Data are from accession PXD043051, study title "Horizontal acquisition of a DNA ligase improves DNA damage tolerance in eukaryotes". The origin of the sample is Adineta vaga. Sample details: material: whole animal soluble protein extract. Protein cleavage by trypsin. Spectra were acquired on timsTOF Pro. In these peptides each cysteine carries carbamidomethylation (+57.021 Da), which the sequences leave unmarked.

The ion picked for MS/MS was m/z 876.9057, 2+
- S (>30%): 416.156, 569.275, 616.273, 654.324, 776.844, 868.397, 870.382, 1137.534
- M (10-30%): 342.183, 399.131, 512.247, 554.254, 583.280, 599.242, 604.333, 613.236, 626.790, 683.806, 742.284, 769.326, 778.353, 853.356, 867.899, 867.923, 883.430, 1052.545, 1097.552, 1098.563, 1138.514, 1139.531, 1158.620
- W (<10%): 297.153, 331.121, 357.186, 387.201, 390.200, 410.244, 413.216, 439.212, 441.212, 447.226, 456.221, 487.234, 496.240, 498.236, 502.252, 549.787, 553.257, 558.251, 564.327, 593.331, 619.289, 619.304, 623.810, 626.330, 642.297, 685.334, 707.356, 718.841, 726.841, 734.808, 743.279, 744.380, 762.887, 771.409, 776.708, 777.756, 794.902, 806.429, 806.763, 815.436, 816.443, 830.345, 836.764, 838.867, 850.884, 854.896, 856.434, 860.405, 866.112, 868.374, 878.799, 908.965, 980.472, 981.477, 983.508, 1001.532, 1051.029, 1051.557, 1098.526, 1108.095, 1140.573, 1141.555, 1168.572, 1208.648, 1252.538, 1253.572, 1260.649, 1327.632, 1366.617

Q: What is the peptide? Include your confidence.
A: SLWNDPGIKECYDR [very strong]

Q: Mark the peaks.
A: b3 387.201 | int WND 416.156 | y9²⁺ 569.275 | b5-NH3 599.242 | y4 613.236 | b5 616.273 | y10²⁺ 626.790 | b11-NH3²⁺ 642.297 | y11²⁺ 683.806 | int PGIKEC 685.334 | y5 742.284 | y12²⁺ 776.844 | y6-NH3 853.356 | p-H2O²⁺ 867.899 | p-NH3²⁺ 868.397 | y6 870.382 | b8 883.430 | y9 1137.534 | b10 1140.573 | y10 1252.538 | y11 1366.617

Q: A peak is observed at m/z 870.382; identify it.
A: m/z 870.382, ion y6, the last 6 residues (KECYDR), charge 1+.

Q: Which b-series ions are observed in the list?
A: b3, b5, b8 and b10.

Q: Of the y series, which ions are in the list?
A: y4, y5, y6, y9, y10, y11 and y12.

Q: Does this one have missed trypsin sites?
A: 1, C-terminal to K9.